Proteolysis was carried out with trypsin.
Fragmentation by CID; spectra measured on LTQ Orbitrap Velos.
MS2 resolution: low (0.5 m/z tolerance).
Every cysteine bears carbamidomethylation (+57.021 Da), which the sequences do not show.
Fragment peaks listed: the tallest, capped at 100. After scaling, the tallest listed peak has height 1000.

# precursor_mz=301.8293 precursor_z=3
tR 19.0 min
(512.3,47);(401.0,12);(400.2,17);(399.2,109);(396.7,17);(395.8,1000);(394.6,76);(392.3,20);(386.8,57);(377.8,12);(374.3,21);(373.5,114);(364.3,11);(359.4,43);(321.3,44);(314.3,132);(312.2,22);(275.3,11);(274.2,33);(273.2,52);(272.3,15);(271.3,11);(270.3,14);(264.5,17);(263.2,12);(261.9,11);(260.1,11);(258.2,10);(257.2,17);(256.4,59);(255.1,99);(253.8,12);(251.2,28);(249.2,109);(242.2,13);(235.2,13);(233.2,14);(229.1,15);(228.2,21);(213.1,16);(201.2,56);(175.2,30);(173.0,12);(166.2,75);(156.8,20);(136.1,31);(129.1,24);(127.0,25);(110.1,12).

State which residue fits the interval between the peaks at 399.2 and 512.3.
The residue mass of leucine or isoleucine (L/I) is 113.1, which matches the gap of 113.1.

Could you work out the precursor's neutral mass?
Neutral mass = 3 × (m/z − 1.00728) = 902.466 Da.

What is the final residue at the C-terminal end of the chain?
Arginine [R].

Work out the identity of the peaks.
175.2 -> y1 +R, 312.2 -> y2 +H, 399.2 -> y3 +S, 512.3 -> y4 +I, 314.3 -> y5++ +D, 395.8 -> y6++ +Y, 249.2 -> a2, 136.1 -> Imm-Y, 400.2 -> y3 M+1

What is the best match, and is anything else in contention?
IYDISHR
How sure: near certain, 99%

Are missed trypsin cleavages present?
No site was missed.

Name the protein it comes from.
Cyclase-like protein 1 (CYCLASE1, Q93V74), residues 40 to 46 (other genes whose proteins hold it: 4).

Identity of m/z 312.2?
m/z 312.2: y2, the last 2 residues (HR), charge 1+.